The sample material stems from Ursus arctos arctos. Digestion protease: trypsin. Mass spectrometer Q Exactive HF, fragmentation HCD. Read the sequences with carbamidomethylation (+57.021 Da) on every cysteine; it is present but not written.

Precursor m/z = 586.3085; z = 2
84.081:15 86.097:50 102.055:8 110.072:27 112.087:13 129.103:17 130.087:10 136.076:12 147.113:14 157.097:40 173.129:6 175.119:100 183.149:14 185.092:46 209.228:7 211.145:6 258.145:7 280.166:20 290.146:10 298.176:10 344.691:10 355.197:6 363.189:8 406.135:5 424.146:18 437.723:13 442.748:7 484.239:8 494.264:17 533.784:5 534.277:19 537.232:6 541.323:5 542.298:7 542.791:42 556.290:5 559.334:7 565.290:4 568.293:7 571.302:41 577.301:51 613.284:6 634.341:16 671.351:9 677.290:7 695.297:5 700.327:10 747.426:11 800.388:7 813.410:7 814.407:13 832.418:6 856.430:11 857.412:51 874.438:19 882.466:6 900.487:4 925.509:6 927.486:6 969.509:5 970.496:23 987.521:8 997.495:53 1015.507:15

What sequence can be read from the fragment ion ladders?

Precursor m/z 586.3085 at 2+ works out to 1170.602 Da neutral mass.

y series, C-terminal residue first, counted from water plus a proton (19.018):
y1 175.119: +156.101 = R
y2 290.146: +115.027 = D
y4 559.334: +269.188 = possibly L/I + R (order not shown)
y ion 874.438: +315.104 = possibly E + W (order not shown)
y ion 987.521: +113.083 = L/I
Gap from the last y ion to MH+: 184.09 = possibly P + S (order not shown)

b fragments, read from the N-terminus, starting with one proton (1.007):
b2 185.092: +184.085 = possibly P + S (order not shown)
b3 298.176: +113.084 = L/I
b4 355.197: +57.021 = G
b5 484.239: +129.042 = E
b6 613.284: +129.045 = E
b8 882.466: +269.182 = possibly L/I + R (order not shown)
b9 997.495: +115.029 = D
End of the b ladder to MH+ - H2O: 156.10 = R

These singly charged ions give only part of the sequence: [184.085 Da]LGEE[269.182 Da]DR. I and L are not distinguished.

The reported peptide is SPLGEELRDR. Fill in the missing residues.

SP weighs 184.085, for the gap of 184.085.
LR weighs 269.185, for the gap of 269.182.
The whole peptide comes to 1170.599 Da, against 1170.602 measured.

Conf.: 0.99
Annotated peaks: 175.119 is y1, 290.146 is y2, 559.334 is y4, 344.691 is y5(2+), 874.438 is y7, 437.723 is y7(2+), 987.521 is y8, 494.264 is y8(2+), 542.791 is y9(2+), 185.092 is b2, 298.176 is b3, 355.197 is b4, 484.239 is b5, 613.284 is b6, 882.466 is b8, 997.495 is b9, 541.323 is y4-H2O, 671.351 is y5-NH3, 800.388 is y6-NH3, 856.430 is y7-H2O, 857.412 is y7-NH3, 969.509 is y8-H2O, 970.496 is y8-NH3, 533.784 is y9-H2O(2+), 534.277 is y9-NH3(2+), 280.166 is b3-H2O, 157.097 is a2, 577.301 is precursor-H2O(2+), 183.149 is internal PL-CO, 211.145 is internal PL, 86.097 is imm(L/I), 102.055 is imm(E), 112.087 is imm(R-NH3)